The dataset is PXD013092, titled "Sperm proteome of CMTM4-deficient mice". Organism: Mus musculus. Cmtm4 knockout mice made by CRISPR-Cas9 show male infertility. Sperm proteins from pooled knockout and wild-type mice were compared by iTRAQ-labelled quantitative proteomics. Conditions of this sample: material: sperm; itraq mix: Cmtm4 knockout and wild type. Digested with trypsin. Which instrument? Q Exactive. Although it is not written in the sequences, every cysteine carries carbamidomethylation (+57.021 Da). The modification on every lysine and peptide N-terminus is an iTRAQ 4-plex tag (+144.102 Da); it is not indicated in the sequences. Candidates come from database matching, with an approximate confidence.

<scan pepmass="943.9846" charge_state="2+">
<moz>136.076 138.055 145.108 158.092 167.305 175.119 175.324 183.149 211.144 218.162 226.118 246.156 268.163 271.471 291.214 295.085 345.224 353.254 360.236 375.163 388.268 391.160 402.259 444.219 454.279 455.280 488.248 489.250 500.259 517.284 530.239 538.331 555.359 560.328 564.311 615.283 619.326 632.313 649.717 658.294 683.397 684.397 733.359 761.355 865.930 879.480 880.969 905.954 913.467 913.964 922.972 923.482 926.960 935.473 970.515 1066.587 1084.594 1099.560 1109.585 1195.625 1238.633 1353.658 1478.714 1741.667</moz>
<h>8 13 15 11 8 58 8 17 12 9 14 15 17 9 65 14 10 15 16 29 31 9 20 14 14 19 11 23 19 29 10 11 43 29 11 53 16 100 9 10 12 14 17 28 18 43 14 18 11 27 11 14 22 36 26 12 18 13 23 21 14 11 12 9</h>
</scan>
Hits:
* TRDDEPTCGRPLGIR | secure
Monoisotopic mass: 1885.9550 Da | Precursor mass error: -0.2 ppm | Matched intensity: 44%
Ions assigned:
whole tag 145.108
y1-NH3 158.092
y1 175.119
a1 218.162
b1 246.156
internal PLG 268.163
y3 345.224
b2 402.259
b3-NH3 500.259
b3 517.284
y5-NH3 538.331
y5 555.359
b4-NH3 615.283
y11-H2O++ 619.326
b4 632.313
b10-NH3++ 658.294
a5 733.359
b5 761.355
p-NH3++ 935.473
y10-NH3 1109.585
y11-NH3 1238.633
y12-NH3 1353.658